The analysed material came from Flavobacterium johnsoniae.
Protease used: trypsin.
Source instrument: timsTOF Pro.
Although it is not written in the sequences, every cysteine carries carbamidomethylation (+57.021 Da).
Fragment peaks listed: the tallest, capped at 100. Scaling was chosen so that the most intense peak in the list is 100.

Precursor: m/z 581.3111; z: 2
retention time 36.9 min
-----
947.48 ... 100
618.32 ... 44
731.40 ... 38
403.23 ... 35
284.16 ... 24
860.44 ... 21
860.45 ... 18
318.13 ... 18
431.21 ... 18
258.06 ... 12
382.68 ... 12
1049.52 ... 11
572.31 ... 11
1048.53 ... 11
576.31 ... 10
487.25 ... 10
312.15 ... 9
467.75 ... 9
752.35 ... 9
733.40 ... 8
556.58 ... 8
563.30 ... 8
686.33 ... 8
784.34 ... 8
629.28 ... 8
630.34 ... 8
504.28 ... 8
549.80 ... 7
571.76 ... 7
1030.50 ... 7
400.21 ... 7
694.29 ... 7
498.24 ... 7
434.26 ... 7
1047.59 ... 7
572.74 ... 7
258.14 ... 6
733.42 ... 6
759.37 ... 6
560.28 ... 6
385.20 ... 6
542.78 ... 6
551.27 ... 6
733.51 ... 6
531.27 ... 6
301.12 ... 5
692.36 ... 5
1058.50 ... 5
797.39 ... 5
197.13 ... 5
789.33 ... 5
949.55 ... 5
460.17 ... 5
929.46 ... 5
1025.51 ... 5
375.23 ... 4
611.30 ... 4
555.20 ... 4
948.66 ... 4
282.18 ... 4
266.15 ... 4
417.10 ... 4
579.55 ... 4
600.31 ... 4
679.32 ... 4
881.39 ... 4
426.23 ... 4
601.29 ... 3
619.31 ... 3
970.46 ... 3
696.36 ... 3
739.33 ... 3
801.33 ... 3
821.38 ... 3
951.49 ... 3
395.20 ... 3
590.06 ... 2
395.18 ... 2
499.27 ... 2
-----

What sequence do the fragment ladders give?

Precursor (2+) at m/z 581.3111: neutral mass 1160.608 Da.

y ions read from the C-terminal end; the starting point is water plus a proton (19.018):
y(n) 375.23: +356.21 = an unassigned stretch
y(n) 504.28: +129.05 = E
y(n) 618.32: +114.04 = N
y(n) 731.40: +113.08 = L/I
y(n) 860.45: +129.05 = E
y(n) 947.48: +87.03 = S
y(n) 1048.53: +101.05 = T
Intact peptide (MH+) less the final y ion: 113.08 = L/I

These steps get as far as LTSELNE{356.21}, leaving the gaps open. I and L are not distinguished.

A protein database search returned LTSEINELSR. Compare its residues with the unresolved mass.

356.21 = LSR (calculated 356.217)
The whole peptide comes to 1160.604 Da, against 1160.608 measured.

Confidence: 0.99
Annotated peaks: 197.13 b2-H2O, 284.16 b3-H2O, 318.13 internal TSE, 375.23 y3, 431.21 b4, 487.25 y4-NH3, 504.28 y4, 572.31 precursor-H2O++, 600.31 y5-H2O, 601.29 y5-NH3, 618.32 y5, 731.40 y6, 860.45 y7, 929.46 y8-H2O, 947.48 y8, 970.46 b9-NH3, 1030.50 y9-H2O, 1048.53 y9, 1049.52 y9 isotope